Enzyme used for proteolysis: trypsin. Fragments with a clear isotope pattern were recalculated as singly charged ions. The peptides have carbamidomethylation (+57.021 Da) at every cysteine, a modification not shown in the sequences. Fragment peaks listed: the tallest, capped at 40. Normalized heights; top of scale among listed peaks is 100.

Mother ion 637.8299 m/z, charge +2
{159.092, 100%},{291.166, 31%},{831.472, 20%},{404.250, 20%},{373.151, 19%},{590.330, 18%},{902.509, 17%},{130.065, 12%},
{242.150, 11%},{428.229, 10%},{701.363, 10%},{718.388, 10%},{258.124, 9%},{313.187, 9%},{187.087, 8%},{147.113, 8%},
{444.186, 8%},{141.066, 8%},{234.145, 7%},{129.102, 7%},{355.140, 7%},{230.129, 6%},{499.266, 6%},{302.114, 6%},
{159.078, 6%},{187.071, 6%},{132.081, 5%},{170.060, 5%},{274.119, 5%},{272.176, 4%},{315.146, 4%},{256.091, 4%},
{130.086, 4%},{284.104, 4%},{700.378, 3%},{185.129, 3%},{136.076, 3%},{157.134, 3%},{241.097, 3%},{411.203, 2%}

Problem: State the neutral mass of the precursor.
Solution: By the relation M = (m/z − 1.00728) × 2, M is 1273.645 Da.

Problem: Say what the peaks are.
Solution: y1 at 147.113 | y2 at 234.145 | y3 at 291.166 | y4 at 404.250 | y5 at 590.330 | y6 at 718.388 | y7 at 831.472 | y8 at 902.509 | b2 at 187.071 | b3 at 373.151 | b4 at 444.186 | y1-18 at 129.102 | y1-17 at 130.086 | y6-18 at 700.378 | y6-17 at 701.363 | b3-18 at 355.140 | a2 at 159.078 | internal-AL-28 at 157.134 | internal-AL at 185.129 | internal-WA-28 at 230.129 | internal-LQ at 242.150 | internal-WA at 258.124 | internal-DW-28 at 274.119 | internal-DW at 302.114 | internal-ALQ at 313.187 | internal-QW at 315.146 | internal-LQW at 428.229 | internal-WALQ at 499.266 | Imm-W at 159.092

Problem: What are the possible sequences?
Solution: ADWALQWIGSK
Assignment confidence: 99%

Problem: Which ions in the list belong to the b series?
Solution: b2, b3 and b4.

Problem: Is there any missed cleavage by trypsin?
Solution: Missed sites: 0.

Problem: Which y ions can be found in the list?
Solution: y1, y2, y3, y4, y5, y6, y7 and y8.

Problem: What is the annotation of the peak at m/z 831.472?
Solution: m/z 831.472 = y7; the last 7 residues (LQWIGSK), charge 1+.